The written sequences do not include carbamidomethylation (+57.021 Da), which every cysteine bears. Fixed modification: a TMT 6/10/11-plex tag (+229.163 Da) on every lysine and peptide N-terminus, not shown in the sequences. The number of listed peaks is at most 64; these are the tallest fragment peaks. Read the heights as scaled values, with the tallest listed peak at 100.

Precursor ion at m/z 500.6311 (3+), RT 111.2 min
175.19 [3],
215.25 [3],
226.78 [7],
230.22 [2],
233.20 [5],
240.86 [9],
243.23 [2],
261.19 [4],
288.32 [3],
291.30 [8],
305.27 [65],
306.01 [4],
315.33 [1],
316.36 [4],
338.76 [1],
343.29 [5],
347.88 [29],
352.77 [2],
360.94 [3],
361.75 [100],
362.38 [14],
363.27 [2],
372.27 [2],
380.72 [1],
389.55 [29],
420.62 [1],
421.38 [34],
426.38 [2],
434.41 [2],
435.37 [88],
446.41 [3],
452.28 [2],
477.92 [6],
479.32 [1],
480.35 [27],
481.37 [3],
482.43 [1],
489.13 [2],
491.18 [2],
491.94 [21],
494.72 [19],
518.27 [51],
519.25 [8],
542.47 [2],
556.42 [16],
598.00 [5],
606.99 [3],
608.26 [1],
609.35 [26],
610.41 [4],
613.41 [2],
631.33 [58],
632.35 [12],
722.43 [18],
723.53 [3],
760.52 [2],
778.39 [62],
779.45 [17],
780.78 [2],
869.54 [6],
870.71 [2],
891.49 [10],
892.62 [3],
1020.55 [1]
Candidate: LHELFLETLR
Confidence in the match: 99%
Chemical formula: C67[13C]4H115N16[15N]O18 | Mass error: +0.3 ppm | Protein: PPM-type phosphatase domain-containing protein (PAPYR_430, A0ABQ8UVP2) | Organism: Paratrimastix pyriformis | Observed mass: 1498.871 Da | Order not fixed by the main ion series: none
Peak labels:
ion	m/z
y1	175.19
b2++	240.86
y2	288.32
b3++	305.27
y5++	316.36
b1	343.29
b4++	361.75
y6++	389.55
b5++	435.37
y7++	446.41
b2	480.35
b2 isotope	481.37
b6++	491.94
precursor-H2O+++	494.72
y4	518.27
y4 isotope	519.25
b7++	556.42
b8-H2O++	598.00
b8++	606.99
b3	609.35
b3 isotope	610.41
y5	631.33
y5 isotope	632.35
b4	722.43
b4 isotope	723.53
y6-H2O	760.52
y6	778.39
y6 isotope	779.45
b5	869.54
b5 isotope	870.71
y7	891.49
y7 isotope	892.62
y8	1020.55

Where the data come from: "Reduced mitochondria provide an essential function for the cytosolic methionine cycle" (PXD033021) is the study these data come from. Source species: Paratrimastix pyriformis. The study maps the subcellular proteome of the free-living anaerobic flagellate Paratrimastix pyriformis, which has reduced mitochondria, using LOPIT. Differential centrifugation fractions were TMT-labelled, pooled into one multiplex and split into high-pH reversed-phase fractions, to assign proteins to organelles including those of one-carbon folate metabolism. Sample conditions: material: cells; tmt channels: differential centrifugation subcellular fractions (LOPIT). Digest: trypsin. Instrument used: Orbitrap Fusion. Fragmentation used: CID. Fragment masses are of low resolution, good to about 0.5 m/z.